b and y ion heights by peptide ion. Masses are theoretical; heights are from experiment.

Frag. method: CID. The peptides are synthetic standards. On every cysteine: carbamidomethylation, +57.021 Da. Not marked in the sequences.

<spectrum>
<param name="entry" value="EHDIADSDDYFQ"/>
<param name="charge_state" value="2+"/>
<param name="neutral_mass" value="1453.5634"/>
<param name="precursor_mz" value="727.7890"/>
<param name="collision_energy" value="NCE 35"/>
<mz>1308.50 1161.43 654.75 581.22 294.14 681.28 663.27 889.32 998.37 883.34 774.29 566.26 960.36 495.22 687.26 457.21 572.24 768.32 341.15 382.14 499.69 384.66 442.18 267.11</mz>
<intensity>1.00 0.71 0.64 0.24 0.21 0.21 0.20 0.14 0.14 0.13 0.12 0.11 0.11 0.10 0.09 0.07 0.06 0.06 0.05 0.03 0.03 0.02 0.02 0.01</intensity>
<label>"b11" "b10" "b11^2+" "b10^2+" "y2" "b6" "y11^2+" "y7" "b9" "b8" "y6" "b5" "y8" "b4" "y5" "y3" "y4" "b7" "b6^2+" "b3" "b9^2+" "b7^2+" "b8^2+" "b2"</label>
</spectrum>

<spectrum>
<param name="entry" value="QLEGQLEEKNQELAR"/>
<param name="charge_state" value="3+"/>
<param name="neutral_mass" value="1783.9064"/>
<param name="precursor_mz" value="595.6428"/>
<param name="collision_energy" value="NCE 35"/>
<mz>772.39 707.87 615.33 494.26 558.79 488.28 359.24 616.34 429.74 730.38 365.70 679.36</mz>
<intensity>1.00 0.81 0.69 0.56 0.50 0.38 0.25 0.25 0.19 0.19 0.06 0.06</intensity>
<label>"y13^2+" "y12^2+" "y10^2+" "y8^2+" "y9^2+" "y4" "y3" "y5" "y7^2+" "y6" "y6^2+" "y11^2+"</label>
</spectrum>

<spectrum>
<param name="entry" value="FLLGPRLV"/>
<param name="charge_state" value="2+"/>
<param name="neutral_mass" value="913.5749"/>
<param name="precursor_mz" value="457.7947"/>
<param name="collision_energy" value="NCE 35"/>
<mz>654.43 261.16 541.35 399.26 327.72 484.32 431.27 374.24 684.42 342.71 387.27 231.17 384.26 242.67 271.18 797.50 767.51</mz>
<intensity>1.00 0.64 0.52 0.37 0.28 0.23 0.21 0.20 0.13 0.07 0.05 0.04 0.03 0.02 0.02 0.02 0.01</intensity>
<label>"y6" "b2" "y5" "b7^2+" "y6^2+" "y4" "b4" "b3" "b6" "b6^2+" "y3" "y2" "y7^2+" "y4^2+" "y5^2+" "b7" "y7"</label>
</spectrum>

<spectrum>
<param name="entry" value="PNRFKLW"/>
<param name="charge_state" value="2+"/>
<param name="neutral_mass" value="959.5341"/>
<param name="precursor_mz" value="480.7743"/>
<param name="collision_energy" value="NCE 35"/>
<mz>378.73 643.37 756.45 205.10 318.18 322.19 368.20 432.25 446.28 515.27 863.49 593.34 749.45 212.10</mz>
<intensity>1.00 0.57 0.55 0.36 0.32 0.13 0.09 0.05 0.05 0.05 0.05 0.04 0.04 0.02</intensity>
<label>"b6^2+" "b5" "b6" "y1" "y2" "b5^2+" "b3" "y6^2+" "y3" "b4" "y6" "y4" "y5" "b2"</label>
</spectrum>

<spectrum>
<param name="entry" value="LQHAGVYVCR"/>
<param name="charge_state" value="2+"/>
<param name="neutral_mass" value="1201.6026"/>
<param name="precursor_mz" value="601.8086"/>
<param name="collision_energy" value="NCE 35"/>
<mz>481.24 753.37 824.41 961.47 379.21 450.25 597.28 242.15 412.71 696.35 507.27 434.22 335.15 868.47 769.40 1028.50 175.12 514.75 545.27</mz>
<intensity>1.00 0.31 0.26 0.25 0.10 0.10 0.08 0.07 0.07 0.07 0.06 0.05 0.04 0.03 0.02 0.02 0.01 0.01 0.01</intensity>
<label>"y8^2+" "y6" "y7" "y8" "b3" "b4" "y4" "b2" "y7^2+" "y5" "b5" "y3" "y2" "b8" "b7" "b9" "y1" "b9^2+" "y9^2+"</label>
</spectrum>